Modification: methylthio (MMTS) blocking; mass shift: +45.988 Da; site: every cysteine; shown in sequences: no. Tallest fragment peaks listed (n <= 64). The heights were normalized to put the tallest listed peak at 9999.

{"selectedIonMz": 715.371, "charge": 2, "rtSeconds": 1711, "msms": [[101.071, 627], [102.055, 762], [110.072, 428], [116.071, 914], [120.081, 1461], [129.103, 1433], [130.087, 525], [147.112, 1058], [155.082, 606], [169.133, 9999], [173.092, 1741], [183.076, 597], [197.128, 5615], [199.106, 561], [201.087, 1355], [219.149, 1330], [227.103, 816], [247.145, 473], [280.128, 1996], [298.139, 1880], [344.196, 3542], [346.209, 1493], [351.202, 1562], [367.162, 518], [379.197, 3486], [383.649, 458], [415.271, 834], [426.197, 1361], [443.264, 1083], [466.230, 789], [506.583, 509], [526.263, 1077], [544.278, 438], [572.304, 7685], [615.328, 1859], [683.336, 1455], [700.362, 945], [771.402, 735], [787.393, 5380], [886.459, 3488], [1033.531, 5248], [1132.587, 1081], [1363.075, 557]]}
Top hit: EAPVFVSQPEAQK
Match probability: 0.99
Calculated mass: 1428.7249 Da
Organism: Diaphorina citri
Stretches of unproven order: E1-A2, P9-E10, A11-Q12
Matched peaks: imm. Q (101.071), a1 (102.055), imm. F (120.081), y1-18 (129.103), y1-17 (130.087), y1 (147.112), PV-28 internal (169.133), a2 (173.092), b2-18 (183.076), PV internal (197.128), PE-28 internal (199.106), b2 (201.087), VF-28 internal (219.149), PE internal (227.103), VF internal (247.145), b3-18 (280.128), b3 (298.139), PVF internal (344.196), y3 (346.209), b4-18 (379.197), QPEA internal (426.197), PVFV internal (443.264), b5-18 (526.263), b5 (544.278), y5 (572.304), y11^2 (615.328), y6-17 (683.336), y6 (700.362), y7 (787.393), y8 (886.459), y9 (1033.531), y10 (1132.587)

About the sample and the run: The specimen is from Diaphorina citri. Proteins were proteolysed with trypsin. These spectra were measured on Q Exactive.